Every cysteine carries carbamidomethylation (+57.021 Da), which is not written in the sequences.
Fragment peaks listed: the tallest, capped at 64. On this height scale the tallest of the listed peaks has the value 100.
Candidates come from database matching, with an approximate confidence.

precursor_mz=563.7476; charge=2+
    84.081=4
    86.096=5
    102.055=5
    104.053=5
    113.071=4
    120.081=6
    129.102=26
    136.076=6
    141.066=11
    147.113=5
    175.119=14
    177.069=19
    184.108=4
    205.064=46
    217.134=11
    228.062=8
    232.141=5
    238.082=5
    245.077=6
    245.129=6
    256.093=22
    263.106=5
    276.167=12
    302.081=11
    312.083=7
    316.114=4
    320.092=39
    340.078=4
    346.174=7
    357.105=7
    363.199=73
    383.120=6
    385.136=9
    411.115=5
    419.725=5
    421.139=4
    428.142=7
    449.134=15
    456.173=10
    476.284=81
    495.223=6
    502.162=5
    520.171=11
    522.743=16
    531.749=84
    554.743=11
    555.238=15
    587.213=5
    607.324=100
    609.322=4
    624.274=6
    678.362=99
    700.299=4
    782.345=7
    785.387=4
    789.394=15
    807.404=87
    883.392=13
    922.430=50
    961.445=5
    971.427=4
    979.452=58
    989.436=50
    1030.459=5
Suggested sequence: M(ox)GDEAMLSTR
Conf.: firm
Calculated mass: 1125.4794 Da
Error: +1.1 ppm
Cleavages seen: 9 of 9
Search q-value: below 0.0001
Neutral mass: 1125.481 Da
Residues the ladder does not order: none
Peak identities:
m/z 86.10: imm. L/I
m/z 102.06: imm. E
m/z 104.05: imm. M
m/z 141.07: b2-64
m/z 175.12: y1
m/z 177.07: a2
m/z 205.06: b2
m/z 245.08: int(DE)
m/z 256.09: b3-64
m/z 276.17: y2
m/z 302.08: b3-18
m/z 316.11: int(DEA)
m/z 320.09: b3
m/z 346.17: y3-17
m/z 363.20: y3
m/z 385.14: b4-64
m/z 421.14: a4
m/z 449.13: b4
m/z 456.17: b5-64
m/z 476.28: y4
m/z 502.16: b5-18
m/z 520.17: b5
m/z 531.75: precursor-64^2
m/z 554.74: precursor-18^2
m/z 555.24: precursor-17^2
m/z 587.21: b6-64
m/z 607.32: y5
m/z 678.36: y6
m/z 700.30: b7-64
m/z 789.39: y7-18
m/z 807.40: y7
m/z 922.43: y8
m/z 961.45: y9-18
m/z 979.45: y9

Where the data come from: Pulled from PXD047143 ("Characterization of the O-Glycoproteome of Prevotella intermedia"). The sample was sourced from Prevotella intermedia ATCC 25611 = DSM 20706. Sample conditions: strain: ATCC 25611. enzyme=trypsin. Source instrument: Orbitrap Fusion Lumos.